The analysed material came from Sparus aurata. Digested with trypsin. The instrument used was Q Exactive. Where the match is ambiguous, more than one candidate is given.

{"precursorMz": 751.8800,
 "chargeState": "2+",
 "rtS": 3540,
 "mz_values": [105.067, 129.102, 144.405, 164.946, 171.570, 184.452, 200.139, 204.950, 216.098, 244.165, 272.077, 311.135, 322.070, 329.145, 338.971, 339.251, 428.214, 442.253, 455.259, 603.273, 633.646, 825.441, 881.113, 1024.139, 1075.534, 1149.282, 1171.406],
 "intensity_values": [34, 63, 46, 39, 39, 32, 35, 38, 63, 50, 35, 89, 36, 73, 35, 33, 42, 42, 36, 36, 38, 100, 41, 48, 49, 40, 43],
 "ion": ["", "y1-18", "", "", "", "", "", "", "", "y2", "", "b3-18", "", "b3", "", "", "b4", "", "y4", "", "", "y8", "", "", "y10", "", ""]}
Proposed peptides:
* [+42.0106]-ASQVYSPTTAPNPK: 0.90
Modified residues: acetylation on the N-terminus | Precursor mass error: +2.8 ppm | Bonds covered: 5 of 13 | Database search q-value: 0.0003 | Measured neutral mass: 1501.745 Da | Order not fixed by the main ion series: A1-Q3, Y5-S6, P7-A10, P11-N12, P13-K14